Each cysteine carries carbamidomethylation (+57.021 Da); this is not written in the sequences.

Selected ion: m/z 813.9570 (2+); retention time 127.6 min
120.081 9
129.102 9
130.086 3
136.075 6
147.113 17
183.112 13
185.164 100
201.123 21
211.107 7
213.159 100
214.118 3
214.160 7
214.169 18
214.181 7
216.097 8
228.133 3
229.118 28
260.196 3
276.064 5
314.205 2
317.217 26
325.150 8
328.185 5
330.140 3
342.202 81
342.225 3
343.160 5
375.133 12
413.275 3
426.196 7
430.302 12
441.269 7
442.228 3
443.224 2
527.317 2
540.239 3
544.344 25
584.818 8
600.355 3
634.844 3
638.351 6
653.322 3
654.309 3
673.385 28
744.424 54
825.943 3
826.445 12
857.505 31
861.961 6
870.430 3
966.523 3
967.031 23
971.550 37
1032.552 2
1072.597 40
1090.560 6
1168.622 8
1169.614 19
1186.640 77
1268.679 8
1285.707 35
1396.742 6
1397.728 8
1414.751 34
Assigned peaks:
| m/z | ion |
|---|---|
| 129.102 | y1-18 |
| 130.086 | y1-17 |
| 147.113 | y1 |
| 185.164 | a2 |
| 201.123 | int VE-28 |
| 211.107 | int VE-18 |
| 213.159 | b2 |
| 214.118 | int VN |
| 214.160 | b2 iso1 |
| 216.097 | int NT |
| 228.133 | int NL |
| 229.118 | int VE |
| 260.196 | y2 |
| 314.205 | a3 |
| 317.217 | y3 |
| 325.150 | int EVN-18 |
| 328.185 | int VEV |
| 330.140 | int NTN |
| 342.202 | b3 |
| 343.160 | int EVN |
| 413.275 | y4-17 |
| 430.302 | y4 |
| 441.269 | b4 |
| 442.228 | int VEVN |
| 443.224 | int NTNL |
| 527.317 | y5-17 |
| 544.344 | y5 |
| 584.818 | y11-18^2 |
| 634.844 | y12-17^2 |
| 638.351 | b6-18 |
| 673.385 | y6 |
| 744.424 | y7 |
| 857.505 | y8 |
| 971.550 | y9 |
| 1072.597 | y10 |
| 1168.622 | y11-18 |
| 1169.614 | y11-17 |
| 1186.640 | y11 |
| 1268.679 | y12-17 |
| 1285.707 | y12 |
| 1396.742 | y13-18 |
| 1397.728 | y13-17 |
| 1414.751 | y13 |
Peptide: IVEVNTNLAENIGIK 99%
Modifications: none | Formula: C71H123N19O24 | Neutral mass: 1625.899 Da

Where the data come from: Sample conditions: organism: microbial mat metagenome (Epsilon- and Gammaproteobacteria); material: filamentous microbial biofilm; setting: shallow-water marine gas vent, about 3 m depth; extract: total protein, Laemmli buffer and urea, in-gel trypsin digest; method: label-free nanoLC-MS/MS, C18, Q Exactive HF, data-dependent acquisition. The sample was digested using trypsin.